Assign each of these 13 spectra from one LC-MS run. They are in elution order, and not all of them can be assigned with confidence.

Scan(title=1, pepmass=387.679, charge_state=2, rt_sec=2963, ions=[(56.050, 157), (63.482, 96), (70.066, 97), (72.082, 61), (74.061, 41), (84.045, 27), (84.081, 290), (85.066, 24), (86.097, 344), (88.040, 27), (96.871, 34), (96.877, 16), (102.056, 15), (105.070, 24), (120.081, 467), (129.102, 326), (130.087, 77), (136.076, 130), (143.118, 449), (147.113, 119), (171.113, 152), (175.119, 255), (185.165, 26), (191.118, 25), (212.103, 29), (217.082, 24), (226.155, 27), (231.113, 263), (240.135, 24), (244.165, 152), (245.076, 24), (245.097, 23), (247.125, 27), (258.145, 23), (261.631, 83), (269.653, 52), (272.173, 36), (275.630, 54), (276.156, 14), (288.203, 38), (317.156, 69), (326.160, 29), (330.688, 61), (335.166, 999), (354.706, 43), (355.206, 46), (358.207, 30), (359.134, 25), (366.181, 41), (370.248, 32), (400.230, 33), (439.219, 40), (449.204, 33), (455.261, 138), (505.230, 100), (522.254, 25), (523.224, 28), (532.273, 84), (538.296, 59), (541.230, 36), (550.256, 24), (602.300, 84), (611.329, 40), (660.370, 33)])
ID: not identified

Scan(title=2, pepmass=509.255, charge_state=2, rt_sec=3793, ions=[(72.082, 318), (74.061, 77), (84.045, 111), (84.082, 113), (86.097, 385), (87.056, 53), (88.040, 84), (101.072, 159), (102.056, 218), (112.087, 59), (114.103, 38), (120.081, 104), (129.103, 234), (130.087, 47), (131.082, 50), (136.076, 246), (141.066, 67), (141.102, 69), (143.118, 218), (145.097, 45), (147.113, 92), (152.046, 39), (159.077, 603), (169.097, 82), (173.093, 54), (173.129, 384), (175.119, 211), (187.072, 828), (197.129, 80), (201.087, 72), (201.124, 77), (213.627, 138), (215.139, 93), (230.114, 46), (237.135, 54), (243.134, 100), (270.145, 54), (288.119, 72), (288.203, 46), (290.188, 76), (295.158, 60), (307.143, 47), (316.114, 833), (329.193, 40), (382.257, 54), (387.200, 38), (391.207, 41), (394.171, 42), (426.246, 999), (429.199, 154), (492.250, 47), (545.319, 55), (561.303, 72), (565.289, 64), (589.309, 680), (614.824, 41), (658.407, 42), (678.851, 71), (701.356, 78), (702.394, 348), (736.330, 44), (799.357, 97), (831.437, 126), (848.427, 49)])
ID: none found

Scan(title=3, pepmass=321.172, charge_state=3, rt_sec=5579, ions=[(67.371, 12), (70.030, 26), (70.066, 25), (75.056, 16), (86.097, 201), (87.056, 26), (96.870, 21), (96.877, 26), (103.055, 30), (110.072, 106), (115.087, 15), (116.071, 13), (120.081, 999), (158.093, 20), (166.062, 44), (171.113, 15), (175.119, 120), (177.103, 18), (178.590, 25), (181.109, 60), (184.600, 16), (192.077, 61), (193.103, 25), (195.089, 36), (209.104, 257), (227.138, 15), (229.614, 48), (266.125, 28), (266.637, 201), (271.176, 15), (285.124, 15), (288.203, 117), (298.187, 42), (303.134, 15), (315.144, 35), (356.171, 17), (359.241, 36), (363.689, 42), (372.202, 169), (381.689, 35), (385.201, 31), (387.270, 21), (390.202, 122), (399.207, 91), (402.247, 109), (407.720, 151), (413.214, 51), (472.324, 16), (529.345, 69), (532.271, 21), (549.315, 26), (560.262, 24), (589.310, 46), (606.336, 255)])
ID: unassigned

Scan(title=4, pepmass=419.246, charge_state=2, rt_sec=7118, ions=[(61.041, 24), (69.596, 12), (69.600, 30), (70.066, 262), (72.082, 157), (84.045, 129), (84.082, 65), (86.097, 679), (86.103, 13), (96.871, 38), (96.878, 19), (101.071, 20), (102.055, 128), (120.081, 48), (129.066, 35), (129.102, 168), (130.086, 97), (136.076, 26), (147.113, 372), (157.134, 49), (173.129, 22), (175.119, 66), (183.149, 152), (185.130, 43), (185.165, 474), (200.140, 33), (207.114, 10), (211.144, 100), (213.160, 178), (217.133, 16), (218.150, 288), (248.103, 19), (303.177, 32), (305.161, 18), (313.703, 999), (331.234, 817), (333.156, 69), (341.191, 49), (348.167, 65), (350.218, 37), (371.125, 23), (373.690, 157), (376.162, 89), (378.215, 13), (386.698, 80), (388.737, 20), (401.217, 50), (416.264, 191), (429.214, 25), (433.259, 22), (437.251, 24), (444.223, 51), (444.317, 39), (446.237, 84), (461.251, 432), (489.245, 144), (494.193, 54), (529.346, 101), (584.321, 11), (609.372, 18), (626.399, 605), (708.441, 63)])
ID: unassigned

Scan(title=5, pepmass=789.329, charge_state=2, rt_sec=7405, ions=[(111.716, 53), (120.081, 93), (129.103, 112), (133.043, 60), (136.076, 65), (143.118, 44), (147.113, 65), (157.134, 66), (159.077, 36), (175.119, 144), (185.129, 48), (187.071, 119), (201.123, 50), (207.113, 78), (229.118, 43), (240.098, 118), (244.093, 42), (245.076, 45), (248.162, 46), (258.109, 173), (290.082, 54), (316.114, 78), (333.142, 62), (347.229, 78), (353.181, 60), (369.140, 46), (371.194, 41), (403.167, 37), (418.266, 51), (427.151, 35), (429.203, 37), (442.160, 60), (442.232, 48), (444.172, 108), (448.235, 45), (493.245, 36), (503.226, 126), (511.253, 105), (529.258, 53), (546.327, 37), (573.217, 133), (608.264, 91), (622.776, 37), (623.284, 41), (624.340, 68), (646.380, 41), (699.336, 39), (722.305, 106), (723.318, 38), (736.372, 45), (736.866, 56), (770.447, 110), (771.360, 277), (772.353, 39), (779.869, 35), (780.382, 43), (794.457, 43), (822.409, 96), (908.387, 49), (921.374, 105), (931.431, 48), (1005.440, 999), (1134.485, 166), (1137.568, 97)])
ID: no confident match

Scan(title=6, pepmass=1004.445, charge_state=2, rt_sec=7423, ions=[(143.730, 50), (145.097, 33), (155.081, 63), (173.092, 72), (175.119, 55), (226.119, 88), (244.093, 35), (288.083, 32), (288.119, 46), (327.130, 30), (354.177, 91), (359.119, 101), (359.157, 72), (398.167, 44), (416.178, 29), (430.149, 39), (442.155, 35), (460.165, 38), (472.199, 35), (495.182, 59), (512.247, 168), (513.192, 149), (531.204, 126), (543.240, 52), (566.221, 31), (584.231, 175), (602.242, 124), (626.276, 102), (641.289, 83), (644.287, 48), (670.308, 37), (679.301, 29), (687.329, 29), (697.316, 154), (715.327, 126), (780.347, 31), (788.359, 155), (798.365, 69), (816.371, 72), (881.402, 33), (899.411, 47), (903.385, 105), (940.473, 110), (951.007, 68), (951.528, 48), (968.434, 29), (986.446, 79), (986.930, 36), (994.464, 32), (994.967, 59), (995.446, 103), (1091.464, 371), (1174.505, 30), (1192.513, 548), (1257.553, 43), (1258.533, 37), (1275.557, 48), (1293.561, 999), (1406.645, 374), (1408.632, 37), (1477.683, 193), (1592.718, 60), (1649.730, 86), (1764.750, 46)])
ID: unidentified

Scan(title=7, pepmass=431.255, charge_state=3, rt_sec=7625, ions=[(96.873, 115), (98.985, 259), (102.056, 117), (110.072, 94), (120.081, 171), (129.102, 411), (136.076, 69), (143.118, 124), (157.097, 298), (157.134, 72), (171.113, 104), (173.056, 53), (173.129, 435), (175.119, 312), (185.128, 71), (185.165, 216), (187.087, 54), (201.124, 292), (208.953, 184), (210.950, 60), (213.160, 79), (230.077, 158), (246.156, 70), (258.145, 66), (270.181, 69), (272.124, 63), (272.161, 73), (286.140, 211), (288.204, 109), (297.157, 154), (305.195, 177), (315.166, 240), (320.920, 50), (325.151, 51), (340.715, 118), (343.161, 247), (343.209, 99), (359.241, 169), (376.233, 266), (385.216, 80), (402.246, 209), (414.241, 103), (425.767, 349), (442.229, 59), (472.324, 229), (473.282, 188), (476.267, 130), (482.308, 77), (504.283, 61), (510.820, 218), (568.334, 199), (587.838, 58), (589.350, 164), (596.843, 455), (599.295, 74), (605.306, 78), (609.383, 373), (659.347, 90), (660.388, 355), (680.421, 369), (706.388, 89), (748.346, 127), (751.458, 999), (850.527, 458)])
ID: not identified

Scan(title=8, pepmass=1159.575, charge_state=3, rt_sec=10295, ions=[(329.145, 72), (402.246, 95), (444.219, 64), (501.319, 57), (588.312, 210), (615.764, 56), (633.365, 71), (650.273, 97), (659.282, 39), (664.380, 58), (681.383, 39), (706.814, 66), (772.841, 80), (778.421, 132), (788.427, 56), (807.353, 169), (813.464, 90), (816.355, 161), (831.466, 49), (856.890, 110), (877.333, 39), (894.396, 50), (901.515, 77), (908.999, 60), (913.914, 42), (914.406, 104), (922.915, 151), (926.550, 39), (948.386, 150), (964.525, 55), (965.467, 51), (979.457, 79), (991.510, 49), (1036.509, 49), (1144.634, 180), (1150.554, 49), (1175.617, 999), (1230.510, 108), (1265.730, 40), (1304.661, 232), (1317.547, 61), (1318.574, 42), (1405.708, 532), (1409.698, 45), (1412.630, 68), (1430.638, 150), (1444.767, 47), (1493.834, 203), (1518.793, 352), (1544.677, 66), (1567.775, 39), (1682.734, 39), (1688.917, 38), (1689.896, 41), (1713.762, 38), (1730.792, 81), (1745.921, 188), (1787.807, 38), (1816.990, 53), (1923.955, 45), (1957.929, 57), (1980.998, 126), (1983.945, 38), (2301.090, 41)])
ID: no confident match

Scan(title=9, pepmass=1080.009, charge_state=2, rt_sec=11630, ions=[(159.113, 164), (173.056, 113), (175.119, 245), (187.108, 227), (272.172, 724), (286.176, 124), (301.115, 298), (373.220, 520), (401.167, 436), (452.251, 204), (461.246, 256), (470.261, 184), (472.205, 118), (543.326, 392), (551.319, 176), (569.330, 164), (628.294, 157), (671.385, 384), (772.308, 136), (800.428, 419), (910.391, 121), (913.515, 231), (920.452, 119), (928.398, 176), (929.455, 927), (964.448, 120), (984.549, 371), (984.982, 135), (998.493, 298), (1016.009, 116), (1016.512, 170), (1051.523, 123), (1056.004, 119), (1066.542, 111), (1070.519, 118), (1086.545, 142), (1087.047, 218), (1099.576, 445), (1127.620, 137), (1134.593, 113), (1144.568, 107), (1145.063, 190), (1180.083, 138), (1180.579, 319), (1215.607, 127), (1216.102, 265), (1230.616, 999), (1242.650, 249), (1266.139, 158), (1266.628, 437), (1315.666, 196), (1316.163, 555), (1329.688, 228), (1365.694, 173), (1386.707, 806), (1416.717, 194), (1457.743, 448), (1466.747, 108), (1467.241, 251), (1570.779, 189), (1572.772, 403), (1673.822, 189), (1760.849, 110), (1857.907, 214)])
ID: unidentified
Some peaks fit a peptide that may have been co-isolated: GDQPSTDAGVMDALEQGLTPR/2 at m/z 1079.51, with b(2) at 173.056, y(1) at 175.119, y(2) at 272.172, b(3) at 301.115, y(3) at 373.220, y(5) at 543.326, y(6) at 671.385, b(8) at 772.308, y(7) at 800.428, y(8) at 913.515, b(10) at 928.398, y(9) at 984.549, y(10) at 1099.576, y(11) at 1230.616, y(12) at 1329.688, y(13) at 1386.707, y(14) at 1457.743, y(15) at 1572.772, y(16) at 1673.822, y(17) at 1760.849, y(18) at 1857.907

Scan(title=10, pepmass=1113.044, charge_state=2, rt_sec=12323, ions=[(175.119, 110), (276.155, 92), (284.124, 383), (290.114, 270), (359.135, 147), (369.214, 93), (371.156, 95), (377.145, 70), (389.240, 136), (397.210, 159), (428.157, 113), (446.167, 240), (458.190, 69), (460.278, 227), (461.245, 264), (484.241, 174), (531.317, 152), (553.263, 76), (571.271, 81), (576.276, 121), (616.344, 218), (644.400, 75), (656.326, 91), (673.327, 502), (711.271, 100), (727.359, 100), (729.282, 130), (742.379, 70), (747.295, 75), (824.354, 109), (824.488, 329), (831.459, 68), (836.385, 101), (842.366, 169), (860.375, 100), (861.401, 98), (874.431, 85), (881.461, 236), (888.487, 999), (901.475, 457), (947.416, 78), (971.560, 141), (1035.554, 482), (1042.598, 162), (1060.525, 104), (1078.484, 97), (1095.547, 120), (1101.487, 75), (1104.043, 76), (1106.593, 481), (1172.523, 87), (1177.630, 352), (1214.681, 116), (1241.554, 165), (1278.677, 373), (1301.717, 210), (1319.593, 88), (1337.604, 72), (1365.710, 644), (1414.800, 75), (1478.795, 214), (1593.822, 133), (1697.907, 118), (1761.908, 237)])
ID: none found

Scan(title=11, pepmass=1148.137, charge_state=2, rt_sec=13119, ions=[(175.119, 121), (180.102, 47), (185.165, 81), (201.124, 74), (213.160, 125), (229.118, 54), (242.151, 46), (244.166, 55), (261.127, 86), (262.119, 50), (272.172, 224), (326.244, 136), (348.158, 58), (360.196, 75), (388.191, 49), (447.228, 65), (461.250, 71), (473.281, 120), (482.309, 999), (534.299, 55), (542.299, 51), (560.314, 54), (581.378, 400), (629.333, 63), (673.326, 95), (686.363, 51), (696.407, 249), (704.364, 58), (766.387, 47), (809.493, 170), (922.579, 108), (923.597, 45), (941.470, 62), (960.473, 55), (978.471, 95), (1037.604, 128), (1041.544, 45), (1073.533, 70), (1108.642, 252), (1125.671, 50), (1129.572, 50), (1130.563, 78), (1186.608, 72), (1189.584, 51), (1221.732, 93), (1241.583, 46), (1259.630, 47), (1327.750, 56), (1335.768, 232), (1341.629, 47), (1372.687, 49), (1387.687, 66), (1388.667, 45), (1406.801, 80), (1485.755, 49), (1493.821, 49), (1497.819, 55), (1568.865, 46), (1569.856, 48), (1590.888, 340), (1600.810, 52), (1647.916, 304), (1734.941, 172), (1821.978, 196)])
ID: no confident match

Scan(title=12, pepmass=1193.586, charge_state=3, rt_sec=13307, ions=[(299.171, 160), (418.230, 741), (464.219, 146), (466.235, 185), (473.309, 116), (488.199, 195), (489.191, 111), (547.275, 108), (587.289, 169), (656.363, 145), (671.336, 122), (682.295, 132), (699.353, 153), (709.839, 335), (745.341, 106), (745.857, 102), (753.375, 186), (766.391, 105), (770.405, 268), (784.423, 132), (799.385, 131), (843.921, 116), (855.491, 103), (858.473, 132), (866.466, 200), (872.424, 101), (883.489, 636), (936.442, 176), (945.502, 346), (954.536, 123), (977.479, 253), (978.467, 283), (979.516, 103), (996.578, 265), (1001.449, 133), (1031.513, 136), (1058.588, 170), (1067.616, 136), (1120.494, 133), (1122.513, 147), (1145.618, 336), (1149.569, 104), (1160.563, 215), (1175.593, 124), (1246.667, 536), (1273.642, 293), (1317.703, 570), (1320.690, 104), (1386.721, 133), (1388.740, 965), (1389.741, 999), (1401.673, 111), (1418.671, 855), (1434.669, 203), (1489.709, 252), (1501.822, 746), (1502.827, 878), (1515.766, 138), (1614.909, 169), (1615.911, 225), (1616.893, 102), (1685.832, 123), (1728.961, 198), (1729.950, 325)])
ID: none found

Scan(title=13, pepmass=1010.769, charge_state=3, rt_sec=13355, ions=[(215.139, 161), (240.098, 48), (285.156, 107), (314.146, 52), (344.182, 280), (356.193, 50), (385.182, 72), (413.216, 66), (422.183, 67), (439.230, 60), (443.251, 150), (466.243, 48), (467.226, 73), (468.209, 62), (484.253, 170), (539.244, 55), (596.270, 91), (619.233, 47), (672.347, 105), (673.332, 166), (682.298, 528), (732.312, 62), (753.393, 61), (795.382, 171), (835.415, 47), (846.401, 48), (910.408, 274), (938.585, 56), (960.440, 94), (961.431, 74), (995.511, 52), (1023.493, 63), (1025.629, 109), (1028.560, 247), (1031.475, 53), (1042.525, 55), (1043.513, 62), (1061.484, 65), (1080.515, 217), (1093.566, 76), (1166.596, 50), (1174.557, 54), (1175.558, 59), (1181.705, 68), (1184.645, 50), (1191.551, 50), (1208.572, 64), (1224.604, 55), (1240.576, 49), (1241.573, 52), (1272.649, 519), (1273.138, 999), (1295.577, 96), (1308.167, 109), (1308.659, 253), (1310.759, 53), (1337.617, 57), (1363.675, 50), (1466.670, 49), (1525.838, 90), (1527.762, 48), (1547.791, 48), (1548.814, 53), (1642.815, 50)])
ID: unassigned

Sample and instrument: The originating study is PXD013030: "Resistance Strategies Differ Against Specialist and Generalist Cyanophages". Sample details: organism: Synechococcus; treatment: cyanophage infection. Protein digestion was performed with trypsin. These are HCD spectra acquired on Q Exactive.